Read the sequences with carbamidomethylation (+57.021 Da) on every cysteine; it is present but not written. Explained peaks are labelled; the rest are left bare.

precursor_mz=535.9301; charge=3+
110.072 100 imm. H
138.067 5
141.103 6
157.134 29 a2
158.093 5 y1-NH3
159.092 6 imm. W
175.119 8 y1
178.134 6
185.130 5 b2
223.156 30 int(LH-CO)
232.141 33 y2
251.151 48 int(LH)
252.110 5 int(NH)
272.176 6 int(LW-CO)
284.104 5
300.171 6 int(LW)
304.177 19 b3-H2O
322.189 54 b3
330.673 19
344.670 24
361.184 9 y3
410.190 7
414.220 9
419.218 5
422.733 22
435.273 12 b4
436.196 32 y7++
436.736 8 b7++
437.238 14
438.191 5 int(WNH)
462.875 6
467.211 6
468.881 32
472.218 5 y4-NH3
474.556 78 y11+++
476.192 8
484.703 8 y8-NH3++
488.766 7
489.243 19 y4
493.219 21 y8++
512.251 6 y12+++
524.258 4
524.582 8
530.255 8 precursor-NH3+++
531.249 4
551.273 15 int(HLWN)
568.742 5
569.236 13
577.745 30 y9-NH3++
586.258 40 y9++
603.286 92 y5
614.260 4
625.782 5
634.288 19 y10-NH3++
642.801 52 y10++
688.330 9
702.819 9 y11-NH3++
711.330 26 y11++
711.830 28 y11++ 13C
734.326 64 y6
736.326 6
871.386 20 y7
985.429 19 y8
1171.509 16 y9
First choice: ALHLWNHMNQEGR
How sure: almost certain, 99%
Modified residues: none
Calculated monoisotopic mass: 1604.7630 Da
Explained intensity: 81%
From protein: Alpha-1,4-N-acetylglucosaminyltransferase (A4GNT, Q9UNA3)
Taxon: Homo sapiens
Precursor neutral mass: 1604.768 Da
Order not fixed by the main ion series: none

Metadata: In terms of species, the sample is from Homo sapiens. MS2 fragmentation method: HCD.